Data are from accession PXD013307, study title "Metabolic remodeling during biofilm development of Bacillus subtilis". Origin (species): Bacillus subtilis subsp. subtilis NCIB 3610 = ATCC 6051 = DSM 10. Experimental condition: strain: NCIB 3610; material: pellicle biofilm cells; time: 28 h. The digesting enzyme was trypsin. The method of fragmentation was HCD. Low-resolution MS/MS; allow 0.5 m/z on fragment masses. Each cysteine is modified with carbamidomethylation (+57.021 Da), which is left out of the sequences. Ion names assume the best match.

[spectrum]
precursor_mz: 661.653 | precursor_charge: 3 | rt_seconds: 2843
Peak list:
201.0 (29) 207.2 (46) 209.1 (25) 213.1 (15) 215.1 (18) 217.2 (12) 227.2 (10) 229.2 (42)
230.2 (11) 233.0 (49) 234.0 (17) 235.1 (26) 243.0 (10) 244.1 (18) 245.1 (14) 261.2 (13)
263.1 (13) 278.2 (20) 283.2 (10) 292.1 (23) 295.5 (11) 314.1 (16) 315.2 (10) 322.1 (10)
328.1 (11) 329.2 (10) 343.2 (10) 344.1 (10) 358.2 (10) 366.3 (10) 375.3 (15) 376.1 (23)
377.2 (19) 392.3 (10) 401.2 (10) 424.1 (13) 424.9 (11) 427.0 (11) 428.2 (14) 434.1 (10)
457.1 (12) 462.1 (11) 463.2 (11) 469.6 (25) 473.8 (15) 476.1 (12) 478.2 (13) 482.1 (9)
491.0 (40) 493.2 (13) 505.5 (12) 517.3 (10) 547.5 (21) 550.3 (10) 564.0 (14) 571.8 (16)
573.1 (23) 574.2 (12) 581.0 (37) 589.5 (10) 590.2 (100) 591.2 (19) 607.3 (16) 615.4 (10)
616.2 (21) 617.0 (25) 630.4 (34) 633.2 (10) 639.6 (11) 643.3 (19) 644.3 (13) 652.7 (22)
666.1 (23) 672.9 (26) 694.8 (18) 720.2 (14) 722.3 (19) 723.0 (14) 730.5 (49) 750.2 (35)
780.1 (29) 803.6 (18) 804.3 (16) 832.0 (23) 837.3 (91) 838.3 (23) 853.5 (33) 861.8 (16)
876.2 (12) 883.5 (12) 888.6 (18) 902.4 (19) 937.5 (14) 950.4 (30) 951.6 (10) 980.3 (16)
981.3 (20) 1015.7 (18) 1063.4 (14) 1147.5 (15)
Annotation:
392.3	y3 +CGR
493.2	y4 +T
590.2	y5 +P
750.2	y6 +C
837.3	y7 +S
950.4	y8 +I
235.1	b2 +SF
292.1	b3 +G
517.3	b11++
902.4	b10-H2O
207.2	a2
476.1	b5 or y4-NH3
591.2	y5 isotope
838.3	y7 isotope
Best candidate: SFGLASNAATLISCPTCGR (confidence 99%)
Modified residues: only the fixed ones; Molecular formula: C82H135N25O28S2; Bonds covered: 8 of 18; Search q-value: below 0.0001; Taxon: Bacillus subtilis; Precursor neutral mass: 1981.937 Da; Stretches of unproven order: S1-F2, L4-L11, C17-R19